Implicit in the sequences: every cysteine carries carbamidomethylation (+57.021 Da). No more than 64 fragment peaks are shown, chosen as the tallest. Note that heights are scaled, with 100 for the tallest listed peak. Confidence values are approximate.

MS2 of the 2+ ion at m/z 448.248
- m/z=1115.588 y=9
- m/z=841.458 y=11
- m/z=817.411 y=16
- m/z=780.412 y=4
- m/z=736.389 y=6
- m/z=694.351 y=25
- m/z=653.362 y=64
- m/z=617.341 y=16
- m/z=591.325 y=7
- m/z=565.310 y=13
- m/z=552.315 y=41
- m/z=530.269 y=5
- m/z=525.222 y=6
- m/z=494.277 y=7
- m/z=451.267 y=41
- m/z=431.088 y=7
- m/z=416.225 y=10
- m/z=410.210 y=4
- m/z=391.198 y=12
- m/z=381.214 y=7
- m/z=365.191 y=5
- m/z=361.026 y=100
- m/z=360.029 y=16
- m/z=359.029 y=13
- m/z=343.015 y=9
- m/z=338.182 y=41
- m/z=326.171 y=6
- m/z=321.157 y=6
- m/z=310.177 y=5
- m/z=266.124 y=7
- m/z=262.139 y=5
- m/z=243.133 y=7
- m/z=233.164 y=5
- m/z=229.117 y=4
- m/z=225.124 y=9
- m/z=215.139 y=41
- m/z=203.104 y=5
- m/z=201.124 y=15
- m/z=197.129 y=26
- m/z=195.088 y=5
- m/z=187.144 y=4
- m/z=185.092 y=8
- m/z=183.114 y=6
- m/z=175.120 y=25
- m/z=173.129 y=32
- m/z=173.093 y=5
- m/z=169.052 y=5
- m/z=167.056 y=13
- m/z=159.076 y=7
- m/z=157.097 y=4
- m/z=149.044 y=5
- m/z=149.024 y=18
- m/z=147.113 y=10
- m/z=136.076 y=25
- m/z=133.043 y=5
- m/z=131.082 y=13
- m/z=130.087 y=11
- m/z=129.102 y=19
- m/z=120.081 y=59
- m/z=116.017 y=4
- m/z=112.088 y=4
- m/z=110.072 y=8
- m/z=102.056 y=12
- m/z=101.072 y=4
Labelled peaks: 175.120 = y1 +R, 338.182 = y2 +Y, 451.267 = y3 +L, 552.315 = y4 +T, 653.362 = y5 +T, 243.133 = b2 +EL, 321.157 = y2-17, 225.124 = b2-18, 326.171 = b3-18, 102.056 = a1, 215.139 = a2, 112.088 = imm R-17, 136.076 = imm Y
Candidate: ELTTLYR - high, 99%
Chemical formula: C40H66N10O13 | Calculated mass: 894.4811 Da | Backbone bonds with an ion: 5 of 6 | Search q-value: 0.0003 | Protein's organism: Trypanosoma brucei | Precursor neutral mass: 894.481 Da

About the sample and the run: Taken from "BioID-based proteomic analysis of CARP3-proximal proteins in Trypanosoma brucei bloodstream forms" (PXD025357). The sample was obtained from Trypanosoma brucei. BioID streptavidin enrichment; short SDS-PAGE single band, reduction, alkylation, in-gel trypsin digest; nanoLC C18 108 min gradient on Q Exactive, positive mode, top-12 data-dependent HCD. Experimental condition: material: cells; time: bloodstream form. For digestion, trypsin was used. The instrument was Q Exactive. Peaks come from MaxQuant's processed lists, in which most multiply charged fragments are given as 1+.